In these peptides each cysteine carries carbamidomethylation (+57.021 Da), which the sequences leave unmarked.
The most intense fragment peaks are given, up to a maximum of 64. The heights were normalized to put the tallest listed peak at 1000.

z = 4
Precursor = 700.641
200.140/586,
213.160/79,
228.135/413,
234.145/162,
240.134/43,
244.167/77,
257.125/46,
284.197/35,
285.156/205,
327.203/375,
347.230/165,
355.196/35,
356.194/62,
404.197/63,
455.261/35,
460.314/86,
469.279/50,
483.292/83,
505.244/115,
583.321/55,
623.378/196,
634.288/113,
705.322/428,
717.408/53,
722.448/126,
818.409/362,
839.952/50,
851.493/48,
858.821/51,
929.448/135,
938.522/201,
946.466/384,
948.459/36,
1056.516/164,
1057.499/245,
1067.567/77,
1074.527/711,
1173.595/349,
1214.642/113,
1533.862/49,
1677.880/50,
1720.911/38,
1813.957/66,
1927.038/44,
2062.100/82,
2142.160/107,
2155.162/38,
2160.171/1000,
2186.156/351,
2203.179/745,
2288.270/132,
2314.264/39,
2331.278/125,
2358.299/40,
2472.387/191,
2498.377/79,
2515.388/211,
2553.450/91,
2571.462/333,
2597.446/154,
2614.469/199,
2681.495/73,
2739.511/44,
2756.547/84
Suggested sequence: GQVLAK[+43.0058]PGSIKPHTKFESEVYILSK 85%
Modifications: carbamylation on K6; Elemental formula: C128H207N33O37; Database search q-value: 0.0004; Precursor neutral mass: 2798.535 Da; Stretches of unproven order: G1-Q2, L4-A5, P7-K11, P12-K15, S24-K25
Peak labels:
234.145,y2
284.197,internal VLA
285.156,b3
347.230,y3
355.196,internal PGSI
460.314,y4
469.279,b5
483.292,internal PGSIK
623.378,y5
722.448,y6
851.493,y7
938.522,y8
1067.567,y9
1214.642,y10
1677.880,y14
2142.160,y19-18
2160.171,y19
2314.264,y20-17
2331.278,y20
2498.377,y22-17
2515.388,y22
2597.446,y23-17
2614.469,y23

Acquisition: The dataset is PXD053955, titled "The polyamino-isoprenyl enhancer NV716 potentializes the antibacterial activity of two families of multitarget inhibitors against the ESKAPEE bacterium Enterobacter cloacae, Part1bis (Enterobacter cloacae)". Material from Enterobacter cloacae was analysed. Protease used: trypsin. The instrument used was Q Exactive Plus. Fragments with a clear isotope pattern were recalculated as singly charged ions.